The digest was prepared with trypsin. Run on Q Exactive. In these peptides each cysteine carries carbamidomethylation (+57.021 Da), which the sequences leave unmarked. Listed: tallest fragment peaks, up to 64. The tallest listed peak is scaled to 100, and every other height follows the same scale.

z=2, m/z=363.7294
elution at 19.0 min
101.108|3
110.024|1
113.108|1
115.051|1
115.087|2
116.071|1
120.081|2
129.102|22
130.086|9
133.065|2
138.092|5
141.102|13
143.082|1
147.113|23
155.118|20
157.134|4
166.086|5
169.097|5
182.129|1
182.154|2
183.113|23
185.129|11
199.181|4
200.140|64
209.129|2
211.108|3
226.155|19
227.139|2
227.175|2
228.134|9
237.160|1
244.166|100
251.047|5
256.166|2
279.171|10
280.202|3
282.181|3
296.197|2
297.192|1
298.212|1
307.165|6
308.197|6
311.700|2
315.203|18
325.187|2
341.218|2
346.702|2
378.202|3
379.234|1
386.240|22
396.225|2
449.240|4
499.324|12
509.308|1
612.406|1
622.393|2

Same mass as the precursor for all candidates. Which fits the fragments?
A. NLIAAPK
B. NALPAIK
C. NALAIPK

NLIAAPK (A). Matched b and y fragment ions: 8 for A, 3 for B and 3 for C.

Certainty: 99%
Fragment annotation: 101.108 = Imm-K | 115.087 = internal AA-CO | 129.102 = y1-H2O | 130.086 = y1-NH3 | 141.102 = internal AP-CO | 143.082 = internal AA | 147.113 = y1 | 157.134 = internal IA-CO | 169.097 = internal AP | 185.129 = internal IA | 199.181 = internal LI-CO | 200.140 = a2 | 211.108 = b2-NH3 | 226.155 = y2-H2O | 227.139 = y2-NH3 | 227.175 = internal LI | 228.134 = b2 | 244.166 = y2 | 256.166 = internal IAA | 297.192 = y3-H2O | 298.212 = internal LIA | 315.203 = y3 | 341.218 = b3 | 386.240 = y4 | 499.324 = y5 | 612.406 = y6